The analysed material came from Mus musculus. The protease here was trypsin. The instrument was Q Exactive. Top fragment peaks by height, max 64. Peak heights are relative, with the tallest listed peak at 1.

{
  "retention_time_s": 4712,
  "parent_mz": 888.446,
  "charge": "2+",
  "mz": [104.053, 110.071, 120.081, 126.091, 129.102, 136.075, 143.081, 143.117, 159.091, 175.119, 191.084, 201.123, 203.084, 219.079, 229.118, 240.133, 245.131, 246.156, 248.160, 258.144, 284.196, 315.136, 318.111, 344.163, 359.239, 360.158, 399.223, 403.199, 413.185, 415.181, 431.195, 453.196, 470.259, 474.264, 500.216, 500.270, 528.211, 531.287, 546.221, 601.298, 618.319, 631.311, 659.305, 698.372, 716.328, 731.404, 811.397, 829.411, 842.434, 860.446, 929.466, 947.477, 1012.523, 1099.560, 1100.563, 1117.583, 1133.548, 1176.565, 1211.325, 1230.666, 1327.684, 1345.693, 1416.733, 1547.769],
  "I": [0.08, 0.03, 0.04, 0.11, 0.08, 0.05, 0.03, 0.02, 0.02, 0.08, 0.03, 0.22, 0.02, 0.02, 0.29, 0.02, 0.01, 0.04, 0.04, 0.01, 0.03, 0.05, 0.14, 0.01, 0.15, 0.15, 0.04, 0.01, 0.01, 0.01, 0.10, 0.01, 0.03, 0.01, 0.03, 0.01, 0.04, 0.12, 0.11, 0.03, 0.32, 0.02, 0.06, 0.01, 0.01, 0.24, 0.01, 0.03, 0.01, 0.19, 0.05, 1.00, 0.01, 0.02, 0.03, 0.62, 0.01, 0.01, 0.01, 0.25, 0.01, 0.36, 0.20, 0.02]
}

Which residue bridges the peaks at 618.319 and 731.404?
The match is leucine or isoleucine (L/I): gap 113.085, residue mass 113.084.

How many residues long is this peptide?
The peptide has 16 residues.

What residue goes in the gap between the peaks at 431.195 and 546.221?
The step is 115.026; aspartate (D) has residue mass 115.027 and matches it.

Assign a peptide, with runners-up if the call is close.
DLMADLK[Acetyl]SEISGDLAR
P(correct): 99%

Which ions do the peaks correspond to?
947.477 -> y9; 1117.583 -> y10; 1345.693 -> y12; 618.319 -> y6; 229.118 -> b2; 1230.666 -> y11; 731.404 -> y7; 201.123 -> a2; 1416.733 -> y13; 860.446 -> y8; 359.239 -> y3; 360.158 -> b3; 318.111 -> MAD internal; 531.287 -> y5; 126.091 -> immonium K(ac)-NH3; 546.221 -> b5; 431.195 -> b4; 104.053 -> immonium M; 175.119 -> y1; 659.305 -> b6; 929.466 -> y9-H2O; 528.211 -> b5-H2O; 399.223 -> DLK[Acetyl] internal; 246.156 -> y2; 284.196 -> LK[Acetyl] internal; 470.259 -> ADLK[Acetyl] internal; 601.298 -> y6-NH3; 1100.563 -> y10-NH3; 829.411 -> b7; 240.133 -> K[Acetyl]S-H2O internal; 203.084 -> MA internal; 631.311 -> a6; 143.117 -> immonium K(ac); 1547.769 -> y14; 403.199 -> a4; 474.264 -> y4; 811.397 -> b7-H2O; 245.131 -> LM internal; 842.434 -> y8-H2O; 1327.684 -> y12-H2O; 500.270 -> LK[Acetyl]SE internal; 258.144 -> K[Acetyl]S internal; 413.185 -> b4-H2O